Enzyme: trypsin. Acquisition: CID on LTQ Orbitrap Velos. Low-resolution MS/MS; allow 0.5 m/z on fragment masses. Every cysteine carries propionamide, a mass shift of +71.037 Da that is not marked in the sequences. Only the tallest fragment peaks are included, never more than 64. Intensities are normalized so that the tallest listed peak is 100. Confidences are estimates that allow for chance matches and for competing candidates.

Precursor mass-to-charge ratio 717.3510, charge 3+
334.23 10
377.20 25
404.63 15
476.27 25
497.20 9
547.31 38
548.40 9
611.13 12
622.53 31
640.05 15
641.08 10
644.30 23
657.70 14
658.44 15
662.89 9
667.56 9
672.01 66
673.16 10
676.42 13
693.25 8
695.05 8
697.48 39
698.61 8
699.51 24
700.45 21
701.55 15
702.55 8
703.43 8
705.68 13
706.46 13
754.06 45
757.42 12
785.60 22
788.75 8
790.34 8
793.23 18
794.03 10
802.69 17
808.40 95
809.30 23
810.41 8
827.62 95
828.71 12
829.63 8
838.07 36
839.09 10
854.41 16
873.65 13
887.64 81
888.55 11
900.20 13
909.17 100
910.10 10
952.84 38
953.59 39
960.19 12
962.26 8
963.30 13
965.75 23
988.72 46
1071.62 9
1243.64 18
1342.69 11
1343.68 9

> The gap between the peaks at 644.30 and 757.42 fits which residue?
Observed 113.12, residue mass 113.08, matched to leucine or isoleucine (L/I).

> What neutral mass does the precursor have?
In daltons, 2149.031, from (m/z − 1.00728) × 3.

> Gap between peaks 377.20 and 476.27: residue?
The gap comes to 99.07. The residue that fits is valine (V), residue mass 99.07.

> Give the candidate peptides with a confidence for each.
1. GYLYFIDKAGDVSCAVMAR (almost certain)

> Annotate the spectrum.
334.23 [b3] | 377.20 [y3] | 476.27 [y4] | 497.20 [b4] | 547.31 [y5] | 548.40 [y5+i] | 622.53 [b11(2+)] | 640.05 [y12(2+)] | 644.30 [b5] | 662.89 [b12-H2O(2+)] | 672.01 [b12(2+)] | 697.48 [y13(2+)] | 754.06 [y14(2+)] | 757.42 [b6] | 790.34 [y7-H2O] | 802.69 [b14(2+)] | 808.40 [y7] | 809.30 [y7+i] | 827.62 [y15(2+)] | 838.07 [b15(2+)] | 854.41 [b7-H2O] | 887.64 [b16(2+)] | 909.17 [y16(2+)] | 952.84 [b17(2+)] | 965.75 [y17(2+)] | 988.72 [b18(2+)] | 1071.62 [b9] | 1243.64 [b11] | 1342.69 [b12] | 1343.68 [b12+i]

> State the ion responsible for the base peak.
The peak at m/z 909.17 comes from y16(2+), that is, the last 16 residues (YFIDKAGDVSCAVMAR), charge 2+.

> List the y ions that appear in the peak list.
y3, y4, y5, y7, y12, y13, y14, y15, y16 and y17.